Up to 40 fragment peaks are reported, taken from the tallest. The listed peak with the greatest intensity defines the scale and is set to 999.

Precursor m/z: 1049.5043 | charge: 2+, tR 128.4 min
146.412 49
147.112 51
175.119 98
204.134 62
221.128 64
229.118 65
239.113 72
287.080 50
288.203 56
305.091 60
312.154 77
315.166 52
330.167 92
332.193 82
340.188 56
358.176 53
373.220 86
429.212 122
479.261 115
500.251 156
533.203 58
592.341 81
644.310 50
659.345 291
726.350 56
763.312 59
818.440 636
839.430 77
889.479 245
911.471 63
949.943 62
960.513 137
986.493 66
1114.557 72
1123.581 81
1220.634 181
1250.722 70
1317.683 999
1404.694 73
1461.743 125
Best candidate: LDTFC[+57.0215]GSPPYAAPELFQGK [confident, 99%]
Mods: carbamidomethylation on C5 | Elemental formula: C96H140N22O29S | Calculated monoisotopic mass: 2096.9877 Da | Intensity explained: 79% | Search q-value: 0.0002 | Measured neutral mass: 2096.994 Da | Residues the ladder does not order: L1-D2, F4-C5, G6-S7, P13-E14
Ions assigned: {"y1": 147.112, "y2": 204.134, "b2": 229.118, "int. C[+57.0215]GS-H2O": 287.080, "int. C[+57.0215]GS": 305.091, "b3-H2O": 312.154, "y3-NH3": 315.166, "b3": 330.167, "y3": 332.193, "int. PEL": 340.188, "int. PPY": 358.176, "int. PPYA": 429.212, "y4": 479.261, "int. PPYAA": 500.251, "y5": 592.341, "y12²⁺": 659.345, "b7-H2O": 763.312, "y7": 818.440, "y8": 889.479, "y9": 960.513, "y10": 1123.581, "y11": 1220.634, "y12": 1317.683, "y14": 1461.743}

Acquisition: The sample analysed here came from Mus musculus. The sample: genotype: wild type. Digestion was done with trypsin. MS/MS on Q Exactive Plus, fragmentation by HCD.